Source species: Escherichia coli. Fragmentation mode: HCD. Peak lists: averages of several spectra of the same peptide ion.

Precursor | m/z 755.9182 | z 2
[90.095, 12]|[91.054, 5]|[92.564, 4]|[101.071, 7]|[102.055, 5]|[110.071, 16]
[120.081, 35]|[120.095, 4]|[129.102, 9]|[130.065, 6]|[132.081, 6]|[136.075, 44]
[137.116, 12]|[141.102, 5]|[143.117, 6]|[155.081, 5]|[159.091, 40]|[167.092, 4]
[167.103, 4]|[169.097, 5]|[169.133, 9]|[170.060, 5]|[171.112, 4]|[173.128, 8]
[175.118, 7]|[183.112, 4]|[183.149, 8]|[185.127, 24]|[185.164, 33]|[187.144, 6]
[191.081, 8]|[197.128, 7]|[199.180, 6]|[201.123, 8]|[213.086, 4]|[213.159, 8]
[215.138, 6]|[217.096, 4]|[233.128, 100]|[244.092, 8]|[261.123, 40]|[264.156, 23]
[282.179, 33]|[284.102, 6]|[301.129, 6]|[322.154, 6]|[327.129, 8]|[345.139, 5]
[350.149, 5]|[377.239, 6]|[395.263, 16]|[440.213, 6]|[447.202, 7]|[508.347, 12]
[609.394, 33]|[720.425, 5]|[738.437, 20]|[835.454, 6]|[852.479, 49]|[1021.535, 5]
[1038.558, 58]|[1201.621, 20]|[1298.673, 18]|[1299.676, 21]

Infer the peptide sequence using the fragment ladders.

A precursor at m/z 755.9182 with charge 2+ means a neutral mass of 1509.822 Da.

In the y series, reading runs from the C-terminus and begins at water plus a proton (19.018):
y1 185.127: +166.109 = R(+10.01)
y2 282.179: +97.052 = P
y3 395.263: +113.084 = L/I
y4 508.347: +113.084 = L/I
y5 609.394: +101.047 = T
y6 738.437: +129.043 = E
y7 852.479: +114.042 = N
y8 1038.558: +186.079 = W
y9 1201.621: +163.063 = Y
y10 1298.673: +97.052 = P
Between the last y ion and the whole peptide (MH+): 212.16 = a gap that fits L/I + V (order open)

Result: {212.16}PYWNETLLPR[Label:13C(6)15N(4)], incomplete where a mass is shown. L is written for L/I.

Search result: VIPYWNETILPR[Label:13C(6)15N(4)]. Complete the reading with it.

212.16 = VI (calculated 212.152)
The whole peptide comes to 1509.822 Da, against 1509.822 measured.

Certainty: 0.99
Matched peaks: imm E at 102.055; imm Y at 136.075; imm W at 159.091; y(1)+ at 185.127; a(2)+ at 185.164; internal-TI-CO at 187.144; internal-TI-H2O at 197.128; b(2)+ at 213.159; internal-TI at 215.138; internal-PY-CO at 233.128; internal-NE at 244.092; internal-PY at 261.123; y(2)+ at 282.179; internal-WN at 301.129; internal-YW-CO at 322.154; internal-NET-H2O at 327.129; internal-NET at 345.139; internal-YW at 350.149; y(3)+ at 395.263; internal-PYW at 447.202; y(4)+ at 508.347; y(5)+ at 609.394; y(6)-H2O+ at 720.425; y(6)+ at 738.437; y(7)-NH3+ at 835.454; y(7)+ at 852.479; y(8)-NH3+ at 1021.535; y(8)+ at 1038.558; y(9)+ at 1201.621; y(10)+ at 1298.673; y(10)+ isotope at 1299.676